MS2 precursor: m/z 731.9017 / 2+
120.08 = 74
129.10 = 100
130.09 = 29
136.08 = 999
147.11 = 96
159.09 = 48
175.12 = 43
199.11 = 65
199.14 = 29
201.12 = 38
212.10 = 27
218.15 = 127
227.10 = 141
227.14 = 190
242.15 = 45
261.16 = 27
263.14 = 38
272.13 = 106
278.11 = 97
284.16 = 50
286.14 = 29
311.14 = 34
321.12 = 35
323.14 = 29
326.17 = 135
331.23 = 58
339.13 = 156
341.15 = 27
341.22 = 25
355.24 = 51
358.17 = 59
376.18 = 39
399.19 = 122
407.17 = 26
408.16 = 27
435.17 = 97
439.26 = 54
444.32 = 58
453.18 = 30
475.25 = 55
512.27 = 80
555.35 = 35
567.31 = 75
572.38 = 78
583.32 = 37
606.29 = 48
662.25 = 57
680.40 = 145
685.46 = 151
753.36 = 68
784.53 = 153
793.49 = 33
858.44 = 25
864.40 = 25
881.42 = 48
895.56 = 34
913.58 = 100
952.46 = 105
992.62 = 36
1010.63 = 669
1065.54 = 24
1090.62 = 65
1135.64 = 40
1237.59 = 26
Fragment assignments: y1+ +K (147.11), y2+ +A (218.15), y3+ +I (331.23), y4+ +L (444.32), y5+ +Q (572.38), y6+ +I (685.46), y7+ +V (784.53), y8+ +E (913.58), y9+ +P (1010.63), b2+ +[+27.9949]-FY (339.13), b3+ +N (453.18), y1-H2O+ (129.10), y1-NH3+ (130.09), y2-NH3+ (201.12), y5-NH3+ (555.35), y8-H2O+ (895.56), y9-H2O+ (992.62), b2-H2O+ (321.12), b3-H2O+ (435.17), b5-NH3+ (662.25), a2+ (311.14), int. PE-CO (199.11), int. NP (212.10), int. PE (227.10), int. IQ (242.15), int. YN (278.11), int. NPE-H2O (323.14), int. PEV (326.17), int. NPE (341.15), int. VIQ (341.22), int. IQL (355.24), int. PEVI (439.26), int. PEVIQ (567.31), int. PEVIQL (680.40), F immonium (120.08), Y immonium (136.08)
Candidates:
* [+27.9949]-FYNPEVIQLIAK: moderate

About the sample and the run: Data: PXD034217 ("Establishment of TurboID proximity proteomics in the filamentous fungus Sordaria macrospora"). Organism(s): Sordaria macrospora. Sample conditions: material: mycelium; medium: Sordaria Westergaard's medium with 50 nM biotin and 40 mg/L arginine; time: 4 days growth; treatment: biotin boost 10 µM, 30 min; extract: biotin affinity purification (Strep-Tactin). Proteolytic enzyme: trypsin. MS instrument: Q Exactive HF. These are deconvoluted peaks, so an ion of higher charge, the precursor included, can appear at its 1+ m/z.